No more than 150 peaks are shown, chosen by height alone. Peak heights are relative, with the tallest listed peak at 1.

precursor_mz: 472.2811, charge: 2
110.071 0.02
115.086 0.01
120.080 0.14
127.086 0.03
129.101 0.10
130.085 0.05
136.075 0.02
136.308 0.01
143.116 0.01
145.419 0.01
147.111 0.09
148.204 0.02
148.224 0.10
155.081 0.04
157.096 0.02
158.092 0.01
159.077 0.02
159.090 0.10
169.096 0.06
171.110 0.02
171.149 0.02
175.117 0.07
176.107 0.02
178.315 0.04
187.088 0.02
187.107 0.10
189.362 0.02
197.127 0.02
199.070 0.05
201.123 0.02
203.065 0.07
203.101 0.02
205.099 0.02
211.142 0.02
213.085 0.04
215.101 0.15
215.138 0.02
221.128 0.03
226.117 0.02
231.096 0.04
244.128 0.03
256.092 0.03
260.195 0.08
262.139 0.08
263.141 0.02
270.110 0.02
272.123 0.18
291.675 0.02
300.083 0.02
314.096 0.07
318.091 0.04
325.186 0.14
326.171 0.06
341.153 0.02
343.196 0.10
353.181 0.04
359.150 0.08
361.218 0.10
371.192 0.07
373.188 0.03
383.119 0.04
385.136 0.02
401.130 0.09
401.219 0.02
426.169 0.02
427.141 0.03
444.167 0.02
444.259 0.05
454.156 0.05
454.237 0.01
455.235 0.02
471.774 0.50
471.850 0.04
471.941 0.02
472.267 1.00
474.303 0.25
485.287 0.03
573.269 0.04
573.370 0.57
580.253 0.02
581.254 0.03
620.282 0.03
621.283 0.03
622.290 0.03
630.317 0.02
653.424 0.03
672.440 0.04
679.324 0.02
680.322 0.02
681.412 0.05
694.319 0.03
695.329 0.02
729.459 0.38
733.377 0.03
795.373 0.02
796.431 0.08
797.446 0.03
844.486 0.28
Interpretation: VN(deam)GVVLSVR, 99%
Modified residues: deamidation on N2
Molecular formula: C41H74N12O13
Theoretical neutral mass: 942.5498 Da
Cleavages seen: 7 of 8
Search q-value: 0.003
Stretches of unproven order: S7-V8
Marked peaks: internal-GV-28 = 129.101; internal-GV = 157.096; y1-17 = 158.092; y1 = 175.117; a2 = 187.107; internal-LS = 201.123; b2 = 215.101; a3 = 244.128; b3 = 272.123; a4 = 343.196; b4-18 = 353.181; y3 = 361.218; b4 = 371.192; y4 = 474.303; y5 = 573.370; y6 = 672.440; y7 = 729.459; y8 = 844.486

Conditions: Species listed for the study: Yarrowia lipolytica and Rhodotorula toruloides. Proteolysis: trypsin. The technique used to fragment the peptides was HCD.